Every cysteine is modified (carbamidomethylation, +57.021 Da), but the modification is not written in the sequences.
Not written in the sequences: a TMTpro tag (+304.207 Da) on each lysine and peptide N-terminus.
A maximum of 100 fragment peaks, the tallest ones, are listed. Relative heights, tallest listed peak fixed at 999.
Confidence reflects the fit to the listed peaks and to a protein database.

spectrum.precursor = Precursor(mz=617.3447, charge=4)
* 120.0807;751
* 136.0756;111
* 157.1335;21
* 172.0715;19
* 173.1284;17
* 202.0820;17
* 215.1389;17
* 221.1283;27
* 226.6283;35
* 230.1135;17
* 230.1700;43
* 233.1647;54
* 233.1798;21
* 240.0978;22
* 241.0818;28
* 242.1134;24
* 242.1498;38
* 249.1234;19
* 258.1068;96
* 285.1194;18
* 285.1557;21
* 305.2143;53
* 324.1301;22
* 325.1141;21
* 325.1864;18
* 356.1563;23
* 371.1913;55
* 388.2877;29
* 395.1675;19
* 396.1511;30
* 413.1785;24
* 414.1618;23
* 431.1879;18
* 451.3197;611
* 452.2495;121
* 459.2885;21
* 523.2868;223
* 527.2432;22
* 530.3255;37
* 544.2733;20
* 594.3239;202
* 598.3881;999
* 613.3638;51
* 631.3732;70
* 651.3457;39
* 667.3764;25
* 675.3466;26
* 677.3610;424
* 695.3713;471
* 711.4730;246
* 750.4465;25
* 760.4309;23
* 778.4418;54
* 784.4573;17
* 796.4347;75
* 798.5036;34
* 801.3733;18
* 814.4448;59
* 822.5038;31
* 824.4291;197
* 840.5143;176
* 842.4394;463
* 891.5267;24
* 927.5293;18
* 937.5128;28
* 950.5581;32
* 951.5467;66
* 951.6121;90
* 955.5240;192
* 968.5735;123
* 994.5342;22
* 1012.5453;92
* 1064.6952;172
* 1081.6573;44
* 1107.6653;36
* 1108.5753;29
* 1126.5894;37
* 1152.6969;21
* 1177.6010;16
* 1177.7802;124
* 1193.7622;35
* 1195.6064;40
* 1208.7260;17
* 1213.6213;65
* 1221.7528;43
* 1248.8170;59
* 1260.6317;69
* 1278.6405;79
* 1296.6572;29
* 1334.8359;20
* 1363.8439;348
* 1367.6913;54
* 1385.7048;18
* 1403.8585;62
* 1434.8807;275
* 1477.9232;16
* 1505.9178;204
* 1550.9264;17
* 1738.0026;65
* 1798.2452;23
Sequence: M[+15.9949]AATFIGNSTAIQELFK (prob. 80%) or MSATFIGNSTAIQELFK (prob. 20%)
Another sequence also explains some of the peaks.
Observed mass: 2465.350 Da
Annotated peaks, taking the likeliest candidate: [(120.0807, "imm F"), (172.0715, "internal GN"), (202.0820, "internal NS"), (221.1283, "internal TF-CO"), (230.1135, "internal QE-CO"), (240.0978, "internal QE-H2O"), (242.1498, "internal IQ"), (249.1234, "internal TF"), (258.1068, "internal QE"), (285.1557, "internal IGN"), (305.2143, "cleaved tag"), (371.1913, "internal IQE"), (451.3197, "y1"), (452.2495, "b1"), (459.2885, "b2-CH4SO"), (523.2868, "b2"), (530.3255, "b3-CH4SO"), (594.3239, "b3"), (598.3881, "y2"), (631.3732, "b4-CH4SO"), (667.3764, "a4"), (677.3610, "b4-H2O"), (695.3713, "b4"), (711.4730, "y3"), (778.4418, "b5-CH4SO"), (814.4448, "a5"), (822.5038, "y4-H2O"), (824.4291, "b5-H2O"), (840.5143, "y4"), (842.4394, "b5"), (891.5267, "b6-CH4SO"), (927.5293, "a6"), (937.5128, "b6-H2O"), (950.5581, "y5-H2O"), (951.5467, "y5-NH3"), (955.5240, "b6"), (968.5735, "y5"), (994.5342, "b7-H2O"), (1012.5453, "b7"), (1081.6573, "y6"), (1108.5753, "b8-H2O"), (1126.5894, "b8"), (1152.6969, "y7"), (1195.6064, "b9-H2O"), (1213.6213, "b9"), (1296.6572, "b10-H2O"), (1367.6913, "b11-H2O"), (1385.7048, "b11")]
Apparently also in the isolation window: KVDIIADAAYSIFK [z=4] - y4 798.5036, b3 951.6121, b4 1064.6952, b5 1177.7802, b6 1248.8170, b7 1363.8439, b8 1434.8807, b9 1505.9178

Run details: This one is from Rattus norvegicus. Sample conditions: material: hippocampus; time: young adult (8 weeks old at start); tmt mix: ethanol gavage and water gavage rats; fraction: 18. Digest: trypsin. Tandem mass spectra were obtained on Q Exactive HF.